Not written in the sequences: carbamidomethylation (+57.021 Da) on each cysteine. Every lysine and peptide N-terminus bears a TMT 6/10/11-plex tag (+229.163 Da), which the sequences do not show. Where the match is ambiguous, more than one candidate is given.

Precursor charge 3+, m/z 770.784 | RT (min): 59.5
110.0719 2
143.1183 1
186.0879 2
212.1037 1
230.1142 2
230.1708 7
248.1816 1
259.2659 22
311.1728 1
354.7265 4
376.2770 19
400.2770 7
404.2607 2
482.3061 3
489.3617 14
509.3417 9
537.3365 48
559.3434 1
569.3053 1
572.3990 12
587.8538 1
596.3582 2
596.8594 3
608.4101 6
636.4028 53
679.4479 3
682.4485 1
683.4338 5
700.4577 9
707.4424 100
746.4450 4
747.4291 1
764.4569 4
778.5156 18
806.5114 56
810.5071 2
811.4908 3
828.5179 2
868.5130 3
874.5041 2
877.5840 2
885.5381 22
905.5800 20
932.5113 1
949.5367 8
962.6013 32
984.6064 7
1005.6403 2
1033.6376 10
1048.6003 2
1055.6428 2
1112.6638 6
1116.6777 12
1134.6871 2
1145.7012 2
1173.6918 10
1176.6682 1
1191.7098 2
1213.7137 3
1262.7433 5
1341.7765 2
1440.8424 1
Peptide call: GLHVAVVGATGAVGQQM[+15.9949]LK (prob. 0.99)
Modifications: oxidation on M17
Elemental formula: C96[13C]8H178N26[15N]2O28S
Monoisotopic mass: 2309.3295 Da
Matched intensity: 90%
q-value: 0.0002
Taxon: Bacillus subtilis
Neutral mass: 2309.330 Da
Order taken from the database: G1-L2, G14-Q15, Q16-M17
Fragment annotation: 707.4424: b5, 806.5114: b6, 636.4028: b4, 537.3365: b3, 962.6013: b8, 885.5381: y6-CH4SO, 905.5800: b7, 376.2770: y1, 778.5156: a6, 489.3617: y2, 1116.6777: b10-H2O, 572.3990: y3-CH4SO, 1033.6376: b9, 1173.6918: b11-H2O, 509.3417: a3, 700.4577: y4-CH4SO, 949.5367: y6, 230.1708: cleaved tag, 400.2770: b2, 984.6064: y7-CH4SO, 608.4101: a4, 1112.6638: y9-CH4SO, 1262.7433: b12, 764.4569: y4, 746.4450: y4-H2O, 679.4479: a5, 1213.7137: y10-CH4SO, 828.5179: y5-CH4SO, 877.5840: a7, 230.1142: int. GAT, 1341.7765: y12-CH4SO, 1191.7098: b11, 110.0719: Imm-H, 1134.6871: b10, 1005.6403: a9, 596.3582: b11++, 1055.6428: y8-CH4SO, 186.0879: int. GQ, 1048.6003: y7, 212.1037: int. GAT-H2O, 747.4291: y4-NH3, 1176.6682: y9, 1440.8424: y13-CH4SO, 932.5113: y6-NH3

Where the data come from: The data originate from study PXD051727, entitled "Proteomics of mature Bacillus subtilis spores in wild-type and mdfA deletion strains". Sample: Bacillus subtilis PY79. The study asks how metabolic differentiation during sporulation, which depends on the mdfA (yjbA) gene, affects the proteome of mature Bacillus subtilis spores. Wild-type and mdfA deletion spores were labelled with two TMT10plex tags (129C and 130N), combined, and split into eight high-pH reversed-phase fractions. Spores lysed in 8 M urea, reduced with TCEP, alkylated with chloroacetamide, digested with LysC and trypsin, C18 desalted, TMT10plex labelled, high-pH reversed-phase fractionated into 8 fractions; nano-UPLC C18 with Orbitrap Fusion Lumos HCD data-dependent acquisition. Sample details: strain: PY79; material: mature spores; extract: high pH reversed-phase peptide fraction; fraction: 7. The sample was digested using trypsin.